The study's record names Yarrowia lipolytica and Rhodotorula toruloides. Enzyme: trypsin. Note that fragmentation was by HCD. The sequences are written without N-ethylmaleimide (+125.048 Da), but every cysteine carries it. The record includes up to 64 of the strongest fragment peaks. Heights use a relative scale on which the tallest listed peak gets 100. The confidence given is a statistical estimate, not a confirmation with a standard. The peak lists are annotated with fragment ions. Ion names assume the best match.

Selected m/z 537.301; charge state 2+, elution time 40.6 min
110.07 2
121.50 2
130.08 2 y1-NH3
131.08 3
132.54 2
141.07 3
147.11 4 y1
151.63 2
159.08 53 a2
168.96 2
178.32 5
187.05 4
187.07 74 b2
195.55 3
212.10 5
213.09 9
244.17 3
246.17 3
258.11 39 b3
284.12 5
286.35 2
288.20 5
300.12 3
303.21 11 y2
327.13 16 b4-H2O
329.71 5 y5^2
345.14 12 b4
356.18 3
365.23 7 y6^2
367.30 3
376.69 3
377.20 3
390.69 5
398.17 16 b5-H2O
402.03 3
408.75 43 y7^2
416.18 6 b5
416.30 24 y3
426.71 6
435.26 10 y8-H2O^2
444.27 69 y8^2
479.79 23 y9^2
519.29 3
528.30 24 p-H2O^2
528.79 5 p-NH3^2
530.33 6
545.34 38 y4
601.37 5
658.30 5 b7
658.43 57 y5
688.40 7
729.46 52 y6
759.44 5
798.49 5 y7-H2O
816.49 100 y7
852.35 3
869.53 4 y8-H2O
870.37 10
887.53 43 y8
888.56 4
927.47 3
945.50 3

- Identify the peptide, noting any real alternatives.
  1) DAASALEIRK	0.99

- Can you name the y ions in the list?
  y1, y2, y3, y4, y5, y6, y7, y8 and y9.